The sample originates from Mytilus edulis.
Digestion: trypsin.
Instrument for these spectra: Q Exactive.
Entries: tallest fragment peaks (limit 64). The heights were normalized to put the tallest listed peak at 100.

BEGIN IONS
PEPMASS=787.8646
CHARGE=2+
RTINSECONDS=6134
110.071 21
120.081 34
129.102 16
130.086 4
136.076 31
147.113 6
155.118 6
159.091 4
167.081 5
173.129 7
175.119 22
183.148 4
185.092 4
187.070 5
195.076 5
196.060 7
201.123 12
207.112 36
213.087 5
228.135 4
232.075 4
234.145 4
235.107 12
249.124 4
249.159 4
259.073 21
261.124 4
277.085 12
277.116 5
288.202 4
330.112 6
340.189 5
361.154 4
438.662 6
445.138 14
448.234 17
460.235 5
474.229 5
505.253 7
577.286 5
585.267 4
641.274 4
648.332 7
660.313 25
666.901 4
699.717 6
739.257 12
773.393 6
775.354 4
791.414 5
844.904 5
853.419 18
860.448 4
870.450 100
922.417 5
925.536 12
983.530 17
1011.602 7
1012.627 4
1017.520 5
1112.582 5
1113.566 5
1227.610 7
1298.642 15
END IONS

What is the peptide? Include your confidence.
EM[Oxidation]ADELPLPDC[Carbamidomethyl]LR (confidence 99%)

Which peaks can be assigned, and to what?
m/z 175.119: y1+
m/z 187.070: int AD
m/z 213.087: b2-CH4SO+
m/z 259.073: b2-H2O+
m/z 277.085: b2+
m/z 288.202: y2+
m/z 330.112: b3-H2O+
m/z 340.189: int ELP
m/z 445.138: b4-H2O+
m/z 448.234: y3+
m/z 641.274: b6-CH4SO+
m/z 660.313: y5+
m/z 773.393: y6+
m/z 853.419: y7-NH3+
m/z 870.450: y7+
m/z 983.530: y8+
m/z 1112.582: y9+
m/z 1227.610: y10+
m/z 1298.642: y11+